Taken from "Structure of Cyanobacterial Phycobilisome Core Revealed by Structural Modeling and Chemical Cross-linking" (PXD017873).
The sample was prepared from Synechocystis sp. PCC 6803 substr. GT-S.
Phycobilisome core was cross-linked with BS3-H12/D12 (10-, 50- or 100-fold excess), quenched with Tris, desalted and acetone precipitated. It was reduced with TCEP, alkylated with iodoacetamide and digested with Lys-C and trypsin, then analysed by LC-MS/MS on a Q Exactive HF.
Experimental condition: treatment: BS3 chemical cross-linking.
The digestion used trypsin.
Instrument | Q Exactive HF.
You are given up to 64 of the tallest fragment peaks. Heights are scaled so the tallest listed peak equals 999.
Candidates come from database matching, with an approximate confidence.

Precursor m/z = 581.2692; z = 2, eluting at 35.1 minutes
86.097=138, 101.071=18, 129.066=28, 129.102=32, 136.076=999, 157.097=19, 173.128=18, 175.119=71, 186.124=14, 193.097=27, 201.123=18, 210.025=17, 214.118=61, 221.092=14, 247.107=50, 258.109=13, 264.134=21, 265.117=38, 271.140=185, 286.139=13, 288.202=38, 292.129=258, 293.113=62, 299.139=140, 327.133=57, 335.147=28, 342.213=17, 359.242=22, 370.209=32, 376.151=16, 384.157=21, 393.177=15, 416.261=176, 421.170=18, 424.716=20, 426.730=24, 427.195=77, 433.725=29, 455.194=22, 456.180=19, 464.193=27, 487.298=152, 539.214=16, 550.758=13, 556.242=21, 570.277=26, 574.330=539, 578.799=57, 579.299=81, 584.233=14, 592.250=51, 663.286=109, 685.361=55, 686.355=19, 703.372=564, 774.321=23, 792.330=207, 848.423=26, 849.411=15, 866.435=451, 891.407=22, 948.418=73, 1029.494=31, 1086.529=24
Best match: (carb)-GLGVEAQEC(cam)R 0.85; or none of these 0.15
PTMs: carbamylation on the N-terminus and carbamidomethylation on C9 | Calculated mass: 1160.5244 Da | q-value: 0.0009 | Protein: Phycobiliprotein ApcE (apcE, Q55544) | Taxon: Synechocystis sp. | Neutral mass: 1160.524 Da | Order not shown by the fragments: G1-L2
What each peak is:
y(6): 792.330
b(3): 271.140
L/I immonium: 86.097
y(5): 663.286
y(8): 948.418
y(1): 175.119
b(2): 214.118
y(4): 592.250
b(4): 370.209
y(2): 335.147
y(3): 464.193
y(6)-H2O: 774.321
y(7): 891.407
Q immonium: 101.071
a(4): 342.213
a(2): 186.124